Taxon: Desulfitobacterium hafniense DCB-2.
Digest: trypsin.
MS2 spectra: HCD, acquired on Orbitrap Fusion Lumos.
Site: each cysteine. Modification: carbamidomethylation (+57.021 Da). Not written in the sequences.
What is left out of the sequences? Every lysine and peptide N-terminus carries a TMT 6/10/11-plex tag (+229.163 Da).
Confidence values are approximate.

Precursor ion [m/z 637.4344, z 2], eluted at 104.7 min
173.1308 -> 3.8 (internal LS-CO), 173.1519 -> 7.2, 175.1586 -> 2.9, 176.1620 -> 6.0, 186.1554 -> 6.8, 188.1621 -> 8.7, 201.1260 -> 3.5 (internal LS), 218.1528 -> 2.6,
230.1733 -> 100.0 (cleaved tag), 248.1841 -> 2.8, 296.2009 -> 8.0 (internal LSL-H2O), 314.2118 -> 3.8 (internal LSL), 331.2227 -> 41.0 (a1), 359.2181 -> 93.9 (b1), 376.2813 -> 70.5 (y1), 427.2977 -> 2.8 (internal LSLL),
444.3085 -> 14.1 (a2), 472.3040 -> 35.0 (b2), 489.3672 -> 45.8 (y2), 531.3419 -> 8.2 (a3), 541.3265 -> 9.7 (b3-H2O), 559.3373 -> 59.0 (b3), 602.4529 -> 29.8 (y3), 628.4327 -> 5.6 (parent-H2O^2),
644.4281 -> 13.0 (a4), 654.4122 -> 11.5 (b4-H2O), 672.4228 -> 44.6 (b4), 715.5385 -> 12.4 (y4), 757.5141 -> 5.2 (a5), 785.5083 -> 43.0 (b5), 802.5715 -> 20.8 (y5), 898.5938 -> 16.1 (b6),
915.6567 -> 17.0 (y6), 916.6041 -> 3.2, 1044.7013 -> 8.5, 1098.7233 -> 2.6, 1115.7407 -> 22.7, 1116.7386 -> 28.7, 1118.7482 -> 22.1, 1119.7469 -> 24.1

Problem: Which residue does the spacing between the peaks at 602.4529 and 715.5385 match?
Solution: Here the gap is 113.0856, a match for leucine or isoleucine (L/I) with its residue mass of 113.0841.

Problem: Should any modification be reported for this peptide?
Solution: No reportable modification.

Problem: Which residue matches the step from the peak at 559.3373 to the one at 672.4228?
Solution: gap=113.0855; residue=leucine or isoleucine (L/I); residue mass=113.0841

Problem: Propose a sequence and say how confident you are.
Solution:
- ELSLLLK (90%)
- EISLLLK (10%)